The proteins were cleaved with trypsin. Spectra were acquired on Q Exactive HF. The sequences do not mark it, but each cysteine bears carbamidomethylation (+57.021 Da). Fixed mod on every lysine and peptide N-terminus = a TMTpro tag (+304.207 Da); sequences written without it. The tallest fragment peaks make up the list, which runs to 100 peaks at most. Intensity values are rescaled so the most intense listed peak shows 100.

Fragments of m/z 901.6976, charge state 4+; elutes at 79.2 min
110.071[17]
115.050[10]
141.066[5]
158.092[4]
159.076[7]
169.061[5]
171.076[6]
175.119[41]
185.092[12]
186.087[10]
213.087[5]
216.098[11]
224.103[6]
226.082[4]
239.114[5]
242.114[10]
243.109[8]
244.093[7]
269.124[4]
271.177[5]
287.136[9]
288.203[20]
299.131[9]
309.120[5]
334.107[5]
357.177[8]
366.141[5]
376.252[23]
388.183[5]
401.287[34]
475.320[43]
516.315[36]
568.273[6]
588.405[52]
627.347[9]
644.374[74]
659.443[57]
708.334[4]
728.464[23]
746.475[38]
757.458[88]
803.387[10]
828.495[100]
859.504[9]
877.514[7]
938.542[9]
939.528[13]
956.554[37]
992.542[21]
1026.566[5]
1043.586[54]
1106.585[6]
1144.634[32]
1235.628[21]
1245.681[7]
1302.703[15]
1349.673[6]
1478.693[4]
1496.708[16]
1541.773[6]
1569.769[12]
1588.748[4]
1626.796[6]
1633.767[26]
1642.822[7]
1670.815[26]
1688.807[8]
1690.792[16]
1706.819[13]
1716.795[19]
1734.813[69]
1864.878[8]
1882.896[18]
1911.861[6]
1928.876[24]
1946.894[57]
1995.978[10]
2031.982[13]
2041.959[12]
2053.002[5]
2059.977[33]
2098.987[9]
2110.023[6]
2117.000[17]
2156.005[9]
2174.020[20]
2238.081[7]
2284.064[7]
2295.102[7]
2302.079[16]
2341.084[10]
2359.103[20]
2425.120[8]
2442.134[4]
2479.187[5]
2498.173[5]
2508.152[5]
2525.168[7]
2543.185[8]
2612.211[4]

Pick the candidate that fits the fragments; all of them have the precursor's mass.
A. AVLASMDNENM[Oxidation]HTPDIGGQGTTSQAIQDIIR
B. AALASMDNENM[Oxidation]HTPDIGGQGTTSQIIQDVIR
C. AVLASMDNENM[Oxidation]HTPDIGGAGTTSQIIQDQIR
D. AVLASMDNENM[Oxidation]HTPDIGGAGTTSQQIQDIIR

Answer: A
Ion matches (b and y): 31 for A, 4 for B, 23 for C and 27 for D.

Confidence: 0.99
Labelled peaks:
mz,ion
175.119,y1
288.203,y2
401.287,y3
516.315,y4
644.374,y5
757.458,y6
828.495,y7
956.554,y8
1043.586,y9
1144.634,y10
1245.681,y11
1302.703,y12
376.252,b1
475.320,b2
588.405,b3
659.443,b4
746.475,b5
877.514,b6
992.542,b7
1106.585,b8
1235.628,b9
1349.673,b10
1496.708,b11
1633.767,b12
1734.813,b13
1946.894,b15
2059.977,b16
2117.000,b17
2174.020,b18
2302.079,b19
2359.103,b20
158.092,y1-NH3
271.177,y2-NH3
627.347,y5-NH3
938.542,y8-H2O
939.528,y8-NH3
1026.566,y9-NH3
2238.081,y21-NH3
728.464,b5-H2O
859.504,b6-H2O
1478.693,b11-H2O
1569.769,b12-CH4SO
1670.815,b13-CH4SO
1716.795,b13-H2O
1882.896,b15-CH4SO
1928.876,b15-H2O
1995.978,b16-CH4SO
2041.959,b16-H2O
2053.002,b17-CH4SO
2098.987,b17-H2O
2110.023,b18-CH4SO
2156.005,b18-H2O
2284.064,b19-H2O
2295.102,b20-CH4SO
2341.084,b20-H2O
2442.134,b21-H2O
2543.185,b22-H2O
1706.819,b30-NH3 2+
2031.982,a16
115.050,int GG
141.066,int AS-H2O
159.076,int AS
185.092,int PD-CO
186.087,int GQ
213.087,int PD
216.098,int SQ
226.082,int NE-H2O
239.114,int HT
243.109,int GGQ
244.093,int NE
269.124,int QGT-H2O
287.136,int QGT
334.107,int SMD
357.177,int IQD
388.183,int QGTT
568.273,int PDIGGQ
110.071,Imm-H